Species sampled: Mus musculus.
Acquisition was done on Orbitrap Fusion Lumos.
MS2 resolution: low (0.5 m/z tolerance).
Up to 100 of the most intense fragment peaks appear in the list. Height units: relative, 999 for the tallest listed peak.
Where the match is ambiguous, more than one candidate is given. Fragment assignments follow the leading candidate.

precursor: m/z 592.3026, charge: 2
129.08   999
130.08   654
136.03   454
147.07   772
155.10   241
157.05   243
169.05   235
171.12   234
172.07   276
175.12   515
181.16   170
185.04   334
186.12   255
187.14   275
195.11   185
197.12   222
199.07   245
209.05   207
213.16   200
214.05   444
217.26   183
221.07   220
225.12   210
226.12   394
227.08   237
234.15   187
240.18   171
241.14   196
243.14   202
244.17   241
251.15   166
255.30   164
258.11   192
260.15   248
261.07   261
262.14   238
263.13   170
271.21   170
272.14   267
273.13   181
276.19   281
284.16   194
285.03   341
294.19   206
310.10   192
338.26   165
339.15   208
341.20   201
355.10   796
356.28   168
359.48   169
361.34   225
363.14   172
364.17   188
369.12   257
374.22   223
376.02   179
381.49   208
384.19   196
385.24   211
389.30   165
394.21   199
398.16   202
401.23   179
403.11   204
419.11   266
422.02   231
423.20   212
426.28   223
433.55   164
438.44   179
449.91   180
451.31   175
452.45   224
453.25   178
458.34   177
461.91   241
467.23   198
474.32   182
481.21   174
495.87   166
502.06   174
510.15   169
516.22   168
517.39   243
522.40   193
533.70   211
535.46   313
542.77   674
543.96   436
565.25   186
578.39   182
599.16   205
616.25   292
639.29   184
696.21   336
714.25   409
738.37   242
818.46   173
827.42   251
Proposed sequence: no confident match
Observed mass: 1182.591 Da